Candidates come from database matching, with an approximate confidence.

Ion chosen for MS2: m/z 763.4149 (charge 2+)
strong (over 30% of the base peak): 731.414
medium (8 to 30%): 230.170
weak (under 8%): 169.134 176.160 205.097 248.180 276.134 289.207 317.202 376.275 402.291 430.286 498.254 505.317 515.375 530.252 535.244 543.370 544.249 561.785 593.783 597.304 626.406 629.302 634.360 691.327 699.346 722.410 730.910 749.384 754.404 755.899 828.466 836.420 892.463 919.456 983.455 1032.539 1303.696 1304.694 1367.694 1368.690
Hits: {"(+229.16)-SLIM(+15.99)SDEEK(+229.16)": "high, 99%"}
Molecular formula: C59[13C]8H114N12[15N]2O23S; Theoretical neutral mass: 1524.8111 Da; Explained intensity: 78%; Cleavages seen: 8 of 8; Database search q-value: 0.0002; From protein: ATP-dependent zinc metalloprotease FtsH (ftsH, A0ABX6NET4); Residues: 401-409; Protein's organism: Oceanidesulfovibrio marinus; Order taken from the database: none
Labelled peaks:
230.17 cleaved tag
289.21 a1
317.20 b1
376.28 y1
402.29 a2
430.29 b2
505.32 y2
515.38 a3
543.37 b3
626.41 b4-CH4SO
634.36 y3
731.41 precursor-CH4SO^2
749.38 y4
754.40 precursor-H2O^2
828.47 b6-CH4SO
836.42 y5
892.46 b6
919.46 y6-CH4SO
983.46 y6
1032.54 y7-CH4SO

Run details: The sample comes from Oceanidesulfovibrio marinus. The sample: run type: fraction series; strain: CS1; material: cells. The peptides come from proteins digested with trypsin. The peptide ions were fragmented by HCD; the mass spectrometer was Q Exactive Plus.